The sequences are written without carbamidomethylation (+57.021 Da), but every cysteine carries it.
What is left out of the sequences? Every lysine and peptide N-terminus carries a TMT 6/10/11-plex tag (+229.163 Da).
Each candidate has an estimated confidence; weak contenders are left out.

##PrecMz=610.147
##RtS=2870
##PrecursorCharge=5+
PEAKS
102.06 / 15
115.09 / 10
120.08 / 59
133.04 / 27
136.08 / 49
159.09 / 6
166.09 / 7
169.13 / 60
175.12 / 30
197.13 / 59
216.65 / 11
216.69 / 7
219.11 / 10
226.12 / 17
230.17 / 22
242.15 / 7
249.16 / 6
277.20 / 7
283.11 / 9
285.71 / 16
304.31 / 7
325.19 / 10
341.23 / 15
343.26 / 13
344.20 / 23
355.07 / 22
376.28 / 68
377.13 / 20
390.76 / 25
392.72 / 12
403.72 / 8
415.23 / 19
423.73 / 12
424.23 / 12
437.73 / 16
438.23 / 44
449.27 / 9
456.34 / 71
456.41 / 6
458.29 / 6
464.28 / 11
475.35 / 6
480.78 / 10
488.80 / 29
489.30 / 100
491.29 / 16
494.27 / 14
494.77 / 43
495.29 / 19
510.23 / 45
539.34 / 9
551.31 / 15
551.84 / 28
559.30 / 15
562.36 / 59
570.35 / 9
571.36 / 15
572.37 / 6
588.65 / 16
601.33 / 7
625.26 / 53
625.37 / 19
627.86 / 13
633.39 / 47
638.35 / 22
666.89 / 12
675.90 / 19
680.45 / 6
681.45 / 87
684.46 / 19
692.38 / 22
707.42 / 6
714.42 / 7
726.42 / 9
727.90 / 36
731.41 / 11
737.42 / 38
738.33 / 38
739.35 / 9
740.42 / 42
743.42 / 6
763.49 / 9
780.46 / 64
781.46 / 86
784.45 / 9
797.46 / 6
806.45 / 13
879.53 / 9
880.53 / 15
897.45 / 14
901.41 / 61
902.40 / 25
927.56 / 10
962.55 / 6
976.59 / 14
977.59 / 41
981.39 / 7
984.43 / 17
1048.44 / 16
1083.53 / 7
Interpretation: KCLELFTELAEDKENYK (confidence 99%)
Monoisotopic mass: 3045.6868 Da
Bond coverage: 11 of 16
Observed mass: 3045.699 Da
Residues the ladder does not order: K1-E4, K13-N15
Matched peaks: immonium E 102.06, immonium F 120.08, immonium C(cam) 133.04, immonium Y 136.08, whole tag 230.17, y1 376.28, b4++ 495.29, y2 539.34, b5++ 551.84, y5++ 570.35, b6++ 625.37, y6++ 627.86, b7-H2O++ 666.89, b7++ 675.90, y7++ 692.38, y8++ 727.90, b8-H2O++ 731.41, b8++ 740.42, y9++ 784.45

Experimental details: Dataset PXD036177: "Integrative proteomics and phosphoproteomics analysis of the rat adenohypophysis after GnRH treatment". The sample comes from Rattus norvegicus. Experimental condition: material: adenohypophysis; multiplexed conditions: negative control and GnRH (gonadorelin) treated. Peptides were generated by digestion with trypsin. These are HCD spectra acquired on Q Exactive HF.